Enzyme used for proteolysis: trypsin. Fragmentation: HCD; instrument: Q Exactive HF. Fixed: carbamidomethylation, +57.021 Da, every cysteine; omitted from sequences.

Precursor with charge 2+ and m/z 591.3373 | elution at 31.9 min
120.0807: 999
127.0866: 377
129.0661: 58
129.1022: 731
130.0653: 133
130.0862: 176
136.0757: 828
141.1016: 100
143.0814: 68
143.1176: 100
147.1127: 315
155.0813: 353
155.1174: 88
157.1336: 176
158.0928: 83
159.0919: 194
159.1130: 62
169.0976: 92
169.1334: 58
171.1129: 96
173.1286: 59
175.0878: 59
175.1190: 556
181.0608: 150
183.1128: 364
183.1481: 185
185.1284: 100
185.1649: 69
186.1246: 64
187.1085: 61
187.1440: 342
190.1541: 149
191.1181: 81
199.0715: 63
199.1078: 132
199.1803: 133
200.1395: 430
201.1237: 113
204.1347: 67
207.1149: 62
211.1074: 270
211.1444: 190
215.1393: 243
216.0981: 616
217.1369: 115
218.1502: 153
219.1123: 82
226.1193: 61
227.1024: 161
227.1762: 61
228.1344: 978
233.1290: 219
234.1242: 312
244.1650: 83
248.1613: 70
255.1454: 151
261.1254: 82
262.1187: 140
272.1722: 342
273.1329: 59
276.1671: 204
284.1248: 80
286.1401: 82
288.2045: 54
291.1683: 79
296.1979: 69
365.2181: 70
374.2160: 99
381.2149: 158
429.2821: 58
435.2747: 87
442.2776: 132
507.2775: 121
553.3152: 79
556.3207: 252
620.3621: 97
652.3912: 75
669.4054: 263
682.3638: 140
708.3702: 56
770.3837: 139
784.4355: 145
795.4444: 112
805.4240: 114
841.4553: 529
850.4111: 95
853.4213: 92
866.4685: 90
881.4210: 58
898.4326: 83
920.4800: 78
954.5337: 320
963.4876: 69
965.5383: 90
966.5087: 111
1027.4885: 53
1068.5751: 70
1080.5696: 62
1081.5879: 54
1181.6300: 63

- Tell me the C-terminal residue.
  That is arginine (R).

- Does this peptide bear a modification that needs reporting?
  Modifications to report: none.

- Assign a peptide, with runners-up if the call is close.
  1. LNLGDINGIPR, 0.99

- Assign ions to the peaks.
  175.1190  y1
272.1722  y2
442.2776  y4
556.3207  y5
669.4054  y6
784.4355  y7
841.4553  y8
954.5337  y9
1068.5751  y10
228.1344  b2
158.0928  y1-NH3
255.1454  y2-NH3
211.1074  b2-NH3
381.2149  b4-NH3
200.1395  a2
286.1401  internal LGD

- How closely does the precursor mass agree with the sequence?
  The theoretical value, m/z 591.3355, yields a relative error of +3.1 ppm.

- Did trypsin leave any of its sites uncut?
  None.

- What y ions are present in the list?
  y1, y2, y4, y5, y6, y7, y8, y9 and y10.

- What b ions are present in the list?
  b2.